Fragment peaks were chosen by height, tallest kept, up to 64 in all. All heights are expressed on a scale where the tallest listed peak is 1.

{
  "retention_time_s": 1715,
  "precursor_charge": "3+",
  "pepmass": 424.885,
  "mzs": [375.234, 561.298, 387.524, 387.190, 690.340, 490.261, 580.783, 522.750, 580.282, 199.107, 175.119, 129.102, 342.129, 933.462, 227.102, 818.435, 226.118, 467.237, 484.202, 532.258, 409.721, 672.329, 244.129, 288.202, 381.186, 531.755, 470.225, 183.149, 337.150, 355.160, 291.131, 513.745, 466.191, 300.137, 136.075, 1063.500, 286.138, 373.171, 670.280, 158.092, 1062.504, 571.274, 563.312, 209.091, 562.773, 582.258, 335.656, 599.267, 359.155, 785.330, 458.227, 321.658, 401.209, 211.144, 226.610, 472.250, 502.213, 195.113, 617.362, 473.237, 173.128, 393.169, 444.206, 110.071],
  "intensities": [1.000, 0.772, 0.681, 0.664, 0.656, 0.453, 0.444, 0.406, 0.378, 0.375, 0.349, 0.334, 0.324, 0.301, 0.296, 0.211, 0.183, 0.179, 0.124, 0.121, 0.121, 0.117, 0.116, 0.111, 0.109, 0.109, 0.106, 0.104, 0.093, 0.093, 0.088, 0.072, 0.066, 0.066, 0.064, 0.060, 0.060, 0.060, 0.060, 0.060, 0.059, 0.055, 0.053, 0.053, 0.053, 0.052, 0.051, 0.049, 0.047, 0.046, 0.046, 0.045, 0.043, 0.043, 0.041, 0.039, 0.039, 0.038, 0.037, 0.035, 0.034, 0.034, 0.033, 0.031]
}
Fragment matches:
175.12 y1
288.20 y2
375.23 y3
490.26 y4
561.30 y5
690.34 y6
818.44 y7
409.72 y7++
933.46 y8
467.24 y8++
1062.50 y9
531.76 y9++
580.28 y10++
387.19 y10+++
211.14 b2
158.09 y1-NH3
472.25 y4-H2O
473.24 y4-NH3
672.33 y6-H2O
401.21 y7-NH3++
458.23 y8-H2O++
522.75 y9-H2O++
571.27 y10-H2O++
183.15 a2
199.11 internal PE-CO
209.09 internal PE-H2O
227.10 internal PE
244.13 internal DK
342.13 internal PED
355.16 internal EDK-H2O
373.17 internal EDK
444.21 internal DKEA
470.23 internal PEDK
502.21 internal EDKE
599.27 internal PEDKE
387.52 y10+++ 13C
532.26 y9++ 13C
580.78 y10++ 13C
1063.50 y9 13C
Candidate: LPEDKEADSLR (99%)
Molecular formula: C53H89N15O21; Backbone bonds with an ion: 10 of 10; Protein match: Cyclin-dependent kinase 13 (CDK13, Q14004); Residues: 616-626; Observed mass: 1271.633 Da

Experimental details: Sample origin: Homo sapiens. MS2 fragmentation method: HCD.